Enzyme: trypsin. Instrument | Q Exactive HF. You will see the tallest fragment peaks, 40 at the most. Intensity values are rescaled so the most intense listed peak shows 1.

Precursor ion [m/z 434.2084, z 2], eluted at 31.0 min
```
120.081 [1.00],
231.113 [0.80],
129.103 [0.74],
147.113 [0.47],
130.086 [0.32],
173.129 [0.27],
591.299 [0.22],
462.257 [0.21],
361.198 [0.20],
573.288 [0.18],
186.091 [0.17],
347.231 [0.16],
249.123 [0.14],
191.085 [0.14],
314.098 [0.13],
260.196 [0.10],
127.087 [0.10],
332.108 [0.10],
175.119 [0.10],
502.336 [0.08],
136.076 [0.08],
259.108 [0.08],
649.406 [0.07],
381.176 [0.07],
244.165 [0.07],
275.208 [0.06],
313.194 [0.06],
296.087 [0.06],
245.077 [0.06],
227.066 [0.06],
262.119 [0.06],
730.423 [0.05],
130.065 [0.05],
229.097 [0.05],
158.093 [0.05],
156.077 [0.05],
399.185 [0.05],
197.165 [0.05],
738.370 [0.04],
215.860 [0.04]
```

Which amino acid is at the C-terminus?
K, that is, lysine.

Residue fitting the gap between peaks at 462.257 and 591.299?
The residue matching the gap of 129.042 is glutamate (E), residue mass 129.043.

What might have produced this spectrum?
EFEDSIK, probability 0.99

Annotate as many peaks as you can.
120.08 [F immonium], 129.10 [y1-H2O], 147.11 [y1], 130.09 [y1-NH3], 591.30 [y5], 462.26 [y4], 573.29 [y5-H2O], 347.23 [y3], 249.12 [a2], 314.10 [int EDS-H2O], 260.20 [y2], 332.11 [int EDS], 259.11 [b2-H2O], 245.08 [int ED], 227.07 [int ED-H2O], 738.37 [y6]

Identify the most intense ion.
The ion F immonium accounts for m/z 120.081: the immonium ion of phenylalanine.

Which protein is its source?
Endo-chitosanase (IFM53868_05262, A0ABQ1AWD8, Aspergillus udagawae), residues 220 to 226 (other genes whose proteins hold it: 2).

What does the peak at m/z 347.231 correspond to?
m/z 347.231 = y3; the last 3 residues (SIK), charge 1+.

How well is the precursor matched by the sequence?
Theoretical m/z = 434.2084, thus error = +0.1 ppm.